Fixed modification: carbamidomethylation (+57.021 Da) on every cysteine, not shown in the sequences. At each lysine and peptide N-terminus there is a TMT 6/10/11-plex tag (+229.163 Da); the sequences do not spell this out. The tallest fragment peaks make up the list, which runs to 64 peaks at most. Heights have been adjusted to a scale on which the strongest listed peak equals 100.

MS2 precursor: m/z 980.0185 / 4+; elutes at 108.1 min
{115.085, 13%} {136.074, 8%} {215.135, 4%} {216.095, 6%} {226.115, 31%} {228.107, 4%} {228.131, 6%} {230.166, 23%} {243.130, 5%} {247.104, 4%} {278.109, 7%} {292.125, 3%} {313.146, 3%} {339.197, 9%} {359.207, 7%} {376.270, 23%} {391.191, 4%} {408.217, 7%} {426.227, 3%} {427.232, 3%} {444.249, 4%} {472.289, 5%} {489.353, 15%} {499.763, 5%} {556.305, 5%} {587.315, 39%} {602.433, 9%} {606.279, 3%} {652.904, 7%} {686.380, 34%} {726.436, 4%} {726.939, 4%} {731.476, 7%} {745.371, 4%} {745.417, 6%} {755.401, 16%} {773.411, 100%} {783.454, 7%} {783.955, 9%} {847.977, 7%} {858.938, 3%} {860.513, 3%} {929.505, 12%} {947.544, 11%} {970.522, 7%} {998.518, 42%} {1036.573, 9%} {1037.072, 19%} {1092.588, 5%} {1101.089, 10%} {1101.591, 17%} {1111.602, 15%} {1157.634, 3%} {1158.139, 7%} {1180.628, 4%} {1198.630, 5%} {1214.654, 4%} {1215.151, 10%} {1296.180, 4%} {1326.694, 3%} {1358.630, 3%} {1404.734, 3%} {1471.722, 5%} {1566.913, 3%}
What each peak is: 376.270 y1, 489.353 y2, 602.433 y3, 731.476 y4, 860.513 y5, 947.544 y6, 652.904 y7^2+, 726.436 y8^2+, 783.454 y9^2+, 847.977 y10^2+, 929.505 y11^2+, 1036.573 y13^2+, 1101.089 y14^2+, 1157.634 y15^2+, 1214.654 y16^2+, 1296.180 y17^2+, 359.207 b1, 472.289 b2, 587.315 b3, 686.380 b4, 773.411 b5, 998.518 b7, 1111.602 b8, 1198.630 b9, 1326.694 b10, 755.401 b5-H2O, 1180.628 b9-H2O, 745.417 a5, 970.522 a7, 215.135 int(LT), 216.095 int(SQ), 226.115 int(PQ), 228.131 int(NL), 243.130 int(LE), 278.109 int(YN), 292.125 int(QY), 313.146 int(SPQ), 339.197 int(PQL), 391.191 int(YNL), 426.227 int(SPQL), 136.074 imm(Y), 230.166 tag ion, 726.939 y8^2+ iso1, 783.955 y9^2+ iso1, 1037.072 y13^2+ iso1, 1101.591 y14^2+ iso1, 1158.139 y15^2+ iso1, 1215.151 y16^2+ iso1
Proposed peptides:
#1 ELDVSPQLSQYNLELTYENFKSEEILK | 0.99
Theoretical neutral mass: 3916.0966 Da
Cleavages seen: 24 of 26
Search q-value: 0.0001
Protein match: tRNA (guanine(37)-N(1))-methyltransferase (Trmt5, Q9D0C4)
Neutral mass: 3916.045 Da
Order not shown by the fragments: P6-Q7, L15-T16

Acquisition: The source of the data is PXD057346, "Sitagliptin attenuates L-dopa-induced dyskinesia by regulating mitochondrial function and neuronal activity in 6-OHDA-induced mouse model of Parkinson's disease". This sample is of Mus musculus origin. Sample conditions: run type: fraction series; material: striatum; mixed conditions: vehicle + L-dopa and sitagliptin + L-dopa; fraction: fraction 01. Protease: trypsin. Spectra were acquired by HCD fragmentation; the instrument was Orbitrap Exploris 240.